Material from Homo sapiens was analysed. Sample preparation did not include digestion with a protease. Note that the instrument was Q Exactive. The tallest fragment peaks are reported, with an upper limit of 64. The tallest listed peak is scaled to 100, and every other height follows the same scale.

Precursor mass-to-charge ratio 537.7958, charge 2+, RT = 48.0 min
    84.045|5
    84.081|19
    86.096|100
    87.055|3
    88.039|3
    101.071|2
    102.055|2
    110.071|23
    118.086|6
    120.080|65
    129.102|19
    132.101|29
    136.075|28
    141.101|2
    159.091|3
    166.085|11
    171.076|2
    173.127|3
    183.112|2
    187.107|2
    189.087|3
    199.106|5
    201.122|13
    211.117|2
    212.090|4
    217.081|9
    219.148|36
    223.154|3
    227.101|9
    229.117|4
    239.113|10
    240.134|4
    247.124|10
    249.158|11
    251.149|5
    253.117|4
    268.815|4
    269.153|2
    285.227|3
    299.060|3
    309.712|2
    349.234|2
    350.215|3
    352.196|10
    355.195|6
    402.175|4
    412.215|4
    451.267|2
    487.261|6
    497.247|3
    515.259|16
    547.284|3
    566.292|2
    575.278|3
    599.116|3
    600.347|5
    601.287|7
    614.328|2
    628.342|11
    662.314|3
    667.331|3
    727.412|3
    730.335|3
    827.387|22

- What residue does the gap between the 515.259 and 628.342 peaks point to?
  For a gap of 113.083, the match is leucine or isoleucine (L/I), with residue mass 113.084.

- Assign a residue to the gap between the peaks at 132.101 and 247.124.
  The observed gap, 115.023, agrees with the residue mass of aspartate (D), 115.027.

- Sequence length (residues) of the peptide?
  Residues: 9.

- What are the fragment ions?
  132.101 = y1 +I | 247.124 = y2 +D | 515.259 = b4 | 628.342 = b5 +I | 727.412 = b6 +V | 229.117 = y2-H2O | 497.247 = b4-H2O | 249.158 = a2 | 487.261 = a4 | 600.347 = a5 | 350.215 = internal HIV | 352.196 = internal THI | 402.175 = internal YTH | 451.267 = internal THIV | 86.096 = Imm-L/I | 88.039 = Imm-D | 110.071 = Imm-H | 136.075 = Imm-Y

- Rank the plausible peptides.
  * LYTHIVTDI: 99%